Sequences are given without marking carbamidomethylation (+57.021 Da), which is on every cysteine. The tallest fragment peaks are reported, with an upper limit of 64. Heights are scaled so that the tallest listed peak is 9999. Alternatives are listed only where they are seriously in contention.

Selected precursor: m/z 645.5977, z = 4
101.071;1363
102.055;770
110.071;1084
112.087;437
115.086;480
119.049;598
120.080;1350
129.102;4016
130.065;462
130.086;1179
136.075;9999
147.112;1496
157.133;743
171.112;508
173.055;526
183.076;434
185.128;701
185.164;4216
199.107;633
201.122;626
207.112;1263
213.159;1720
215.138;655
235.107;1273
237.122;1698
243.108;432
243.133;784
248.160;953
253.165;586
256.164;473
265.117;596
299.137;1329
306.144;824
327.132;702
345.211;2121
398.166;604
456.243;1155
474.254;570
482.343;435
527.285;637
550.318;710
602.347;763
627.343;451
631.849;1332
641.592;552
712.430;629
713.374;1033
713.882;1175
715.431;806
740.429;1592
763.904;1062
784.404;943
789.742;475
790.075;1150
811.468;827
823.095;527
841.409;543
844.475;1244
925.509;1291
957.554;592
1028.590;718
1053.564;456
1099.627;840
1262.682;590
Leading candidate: IVLREEANQTYYAALEIKEPTK
Confidence: 0.99
Alternatives: n/a
Mods: none; Molecular formula: C116H187N29O37; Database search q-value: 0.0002; Protein: BMA-DIM-1 (bma-dim-1, A0A0K0J5A2); Observed mass: 2578.362 Da; Residues whose order the peaks leave open: I1-V2, L3-R4
Annotation:
* 147.112 = y1
* 248.160 = y2
* 345.211 = y3
* 474.254 = y4
* 602.347 = y5
* 715.431 = y6
* 844.475 = y7
* 957.554 = y8
* 1028.590 = y9
* 1099.627 = y10
* 550.318 = y10 2+
* 1262.682 = y11
* 631.849 = y11 2+
* 713.374 = y12 2+
* 763.904 = y13 2+
* 789.742 = y20 3+
* 213.159 = b2
* 482.343 = b4
* 740.429 = b6
* 811.468 = b7
* 925.509 = b8
* 1053.564 = b9
* 527.285 = b9 2+
* 129.102 = y1-H2O
* 130.086 = y1-NH3
* 456.243 = y4-H2O
* 185.164 = a2
* 712.430 = a6
* 157.133 = int AL-CO
* 171.112 = int PT-CO
* 185.128 = int AL
* 199.107 = int PT
* 207.112 = int YA-CO
* 215.138 = int LE-CO
* 235.107 = int YA
* 237.122 = int TY-CO
* 243.108 = int NQ
* 243.133 = int LE
* 256.164 = int AAL
* 265.117 = int TY
* 299.137 = int YY-CO
* 306.144 = int YAA
* 327.132 = int YY
* 398.166 = int YYA
* 101.071 = imm(Q)
* 102.055 = imm(E)
* 112.087 = imm(R-NH3)
* 136.075 = imm(Y)
* 713.882 = y12 2+ iso1
* 790.075 = y20 3+ iso1

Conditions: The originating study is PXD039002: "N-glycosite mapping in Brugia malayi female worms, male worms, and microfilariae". The specimen is from Brugia malayi. Conditions of this sample: material: whole worms; time: adult male; treatment: PNGase F deglycosylation in 18O water; extract: total tryptic peptides (no enrichment). The protease here was trypsin. MS used: Q Exactive.